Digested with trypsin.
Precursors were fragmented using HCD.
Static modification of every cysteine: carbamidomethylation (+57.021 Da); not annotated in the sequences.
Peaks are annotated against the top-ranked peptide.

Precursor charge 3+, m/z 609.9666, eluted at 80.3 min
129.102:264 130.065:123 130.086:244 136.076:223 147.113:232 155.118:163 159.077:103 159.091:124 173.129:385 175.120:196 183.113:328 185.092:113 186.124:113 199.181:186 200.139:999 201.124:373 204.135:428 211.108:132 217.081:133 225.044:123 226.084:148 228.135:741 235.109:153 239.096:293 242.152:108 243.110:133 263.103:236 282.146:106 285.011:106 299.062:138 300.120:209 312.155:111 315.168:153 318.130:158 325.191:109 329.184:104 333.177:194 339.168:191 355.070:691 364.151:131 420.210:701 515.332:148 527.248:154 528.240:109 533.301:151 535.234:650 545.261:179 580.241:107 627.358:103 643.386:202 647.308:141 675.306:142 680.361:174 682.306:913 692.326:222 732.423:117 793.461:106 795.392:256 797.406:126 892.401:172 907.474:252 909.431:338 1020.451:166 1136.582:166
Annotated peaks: 147.11: y1 +K | 204.14: y2 +G | 333.18: y3 +E | 420.21: y4 +S | 535.23: y5 +D | 682.31: y6 +F | 795.39: y7 +L | 909.43: y8 +N | 228.14: b2 +NL | 329.18: b3 +T | 545.26: b5 +TD | 692.33: b6 +F | 129.10: y1-H2O | 130.09: y1-NH3 | 186.12: y2-H2O | 315.17: y3-H2O | 892.40: y8-NH3 | 211.11: b2-NH3 | 312.16: b3-NH3 | 527.25: b5-H2O | 675.31: b6-NH3 | 200.14: a2 | 217.08: int(TD) | 235.11: int(DF-CO) | 243.11: int(QN) | 263.10: int(DF) | 300.12: int(TTD-H2O) | 318.13: int(TTD) | 364.15: int(TDF)
Candidates, best first:
1. NLTTDFVQNLFDSEGK, very high
PTMs: none
Molecular formula: C80H122N20O29
Mass error: +5.1 ppm
Matched intensity: 57%
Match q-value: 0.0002
Precursor neutral mass: 1826.878 Da